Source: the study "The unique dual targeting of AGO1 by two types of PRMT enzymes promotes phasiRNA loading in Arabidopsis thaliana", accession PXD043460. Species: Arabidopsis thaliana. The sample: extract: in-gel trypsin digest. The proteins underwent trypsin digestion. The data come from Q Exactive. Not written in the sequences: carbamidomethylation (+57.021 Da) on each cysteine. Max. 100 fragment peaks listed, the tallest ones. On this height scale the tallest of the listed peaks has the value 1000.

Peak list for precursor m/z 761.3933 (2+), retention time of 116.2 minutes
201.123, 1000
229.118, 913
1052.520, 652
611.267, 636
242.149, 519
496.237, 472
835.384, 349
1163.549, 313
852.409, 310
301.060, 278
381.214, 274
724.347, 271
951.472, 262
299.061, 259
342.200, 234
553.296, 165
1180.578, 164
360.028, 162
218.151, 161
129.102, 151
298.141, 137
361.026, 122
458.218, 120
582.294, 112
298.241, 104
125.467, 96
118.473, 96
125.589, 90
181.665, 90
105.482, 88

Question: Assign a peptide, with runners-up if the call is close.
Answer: DILQTVQLN(+0.98)DYAK
Confidence: 99%

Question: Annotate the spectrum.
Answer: 129.102 y1-H2O, 201.123 a2, 218.151 y2, 229.118 b2, 242.149 int. LQ, 342.200 b3, 381.214 y3, 496.237 y4, 553.296 b5-H2O, 611.267 y5, 724.347 y6, 835.384 y7-NH3, 852.409 y7, 951.472 y8, 1052.520 y9, 1163.549 y10-NH3, 1180.578 y10

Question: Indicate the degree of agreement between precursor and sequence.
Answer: The error is -0.1 ppm, given a calculated m/z of 761.3934.